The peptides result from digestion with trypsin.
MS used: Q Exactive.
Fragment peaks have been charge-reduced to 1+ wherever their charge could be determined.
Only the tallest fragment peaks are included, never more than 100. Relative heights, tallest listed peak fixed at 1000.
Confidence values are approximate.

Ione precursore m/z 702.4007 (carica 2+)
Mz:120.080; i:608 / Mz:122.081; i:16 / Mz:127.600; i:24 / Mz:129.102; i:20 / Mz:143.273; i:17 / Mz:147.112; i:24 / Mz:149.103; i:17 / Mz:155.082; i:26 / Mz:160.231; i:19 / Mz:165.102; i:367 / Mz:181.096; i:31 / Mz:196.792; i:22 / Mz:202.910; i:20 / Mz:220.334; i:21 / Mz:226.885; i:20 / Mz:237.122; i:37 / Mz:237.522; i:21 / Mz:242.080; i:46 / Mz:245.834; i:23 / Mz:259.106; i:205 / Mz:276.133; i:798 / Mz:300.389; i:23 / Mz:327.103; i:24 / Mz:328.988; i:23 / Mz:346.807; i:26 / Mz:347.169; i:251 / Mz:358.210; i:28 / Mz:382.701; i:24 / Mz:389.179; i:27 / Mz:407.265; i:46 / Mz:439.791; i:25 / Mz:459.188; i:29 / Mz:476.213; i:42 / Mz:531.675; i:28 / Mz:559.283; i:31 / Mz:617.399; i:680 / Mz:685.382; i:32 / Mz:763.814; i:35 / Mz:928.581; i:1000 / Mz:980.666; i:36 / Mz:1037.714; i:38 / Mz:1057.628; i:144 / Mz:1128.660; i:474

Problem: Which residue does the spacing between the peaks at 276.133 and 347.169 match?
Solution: They sit 71.036 apart, and that matches alanine (A) (residue mass 71.037).

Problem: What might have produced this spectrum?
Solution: {"FQAEPTLPIFLK": "99%"}

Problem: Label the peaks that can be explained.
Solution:
120.080 → F immonium
129.102 → y1-H2O
147.112 → y1
259.106 → b2-NH3
276.133 → b2
347.169 → b3
358.210 → internal PIF
407.265 → y3
459.188 → b4-NH3
476.213 → b4
617.399 → y5
928.581 → y8
1057.628 → y9
1128.660 → y10

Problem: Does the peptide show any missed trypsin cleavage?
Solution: There are none.

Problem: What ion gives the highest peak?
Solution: m/z 928.581 is y8: the last 8 residues (PTLPIFLK), charge 1+.